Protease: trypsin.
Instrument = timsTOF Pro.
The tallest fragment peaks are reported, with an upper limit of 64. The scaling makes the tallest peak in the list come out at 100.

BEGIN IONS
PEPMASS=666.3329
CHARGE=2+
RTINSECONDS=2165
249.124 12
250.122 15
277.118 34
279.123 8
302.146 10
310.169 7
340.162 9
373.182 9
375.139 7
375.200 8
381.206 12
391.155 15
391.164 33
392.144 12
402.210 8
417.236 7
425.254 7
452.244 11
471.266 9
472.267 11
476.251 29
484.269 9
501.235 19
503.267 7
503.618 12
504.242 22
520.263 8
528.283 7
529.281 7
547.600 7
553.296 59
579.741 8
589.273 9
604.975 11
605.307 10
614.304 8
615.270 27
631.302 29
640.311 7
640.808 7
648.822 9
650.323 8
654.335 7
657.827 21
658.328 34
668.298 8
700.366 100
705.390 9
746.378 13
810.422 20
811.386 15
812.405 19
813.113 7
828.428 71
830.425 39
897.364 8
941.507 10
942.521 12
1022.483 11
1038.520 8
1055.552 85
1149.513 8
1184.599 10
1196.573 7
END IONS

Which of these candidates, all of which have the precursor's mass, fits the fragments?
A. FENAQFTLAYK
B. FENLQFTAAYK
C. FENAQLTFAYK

B fits best. b and y ion matches: 9 for A, 14 for B and 9 for C.

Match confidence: 99%
Identified fragments:
- 700.366: y6
- 1055.552: y9
- 828.428: y7
- 553.296: y5
- 277.118: b2
- 658.328: precursor-NH3++ iso1
- 391.164: b3
- 476.251: a4
- 615.270: b5-NH3
- 504.242: b4
- 657.827: precursor-NH3++
- 810.422: y7-H2O
- 811.386: y7-NH3
- 249.124: a2
- 381.206: y3
- 452.244: y4
- 1022.483: b9
- 941.507: y8
- 1184.599: y10
- 471.266: y8++
- 1038.520: y9-NH3
- 614.304: b5-H2O
- 528.283: y9++